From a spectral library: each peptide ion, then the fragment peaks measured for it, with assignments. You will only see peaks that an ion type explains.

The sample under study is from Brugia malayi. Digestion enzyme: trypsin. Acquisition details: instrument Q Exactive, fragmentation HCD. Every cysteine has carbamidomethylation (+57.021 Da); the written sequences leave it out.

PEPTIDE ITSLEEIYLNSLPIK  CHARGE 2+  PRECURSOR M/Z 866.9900
102.055	180	Imm-E
129.102	246	y1-H2O
130.086	189	y1-NH3
136.075	999	Imm-Y
147.113	384	y1
187.144	339	a2
197.128	548	b2-H2O
215.139	390	b2
260.196	192	y2
284.159	554	b3-H2O
297.155	138	int(LNS-H2O)
312.154	140	int(SLE-H2O)
315.165	177	int(LNS)
330.165	152	int(SLE)
357.249	901	y3
372.176	134	int(LEE)
431.213	121	int(TSLE)
470.333	131	y4
671.404	201	y6
673.337	89	b6
784.489	141	y7
947.553	292	y8
1060.633	94	y9
1189.676	147	y10
1318.714	119	y11
ID confidence: near certain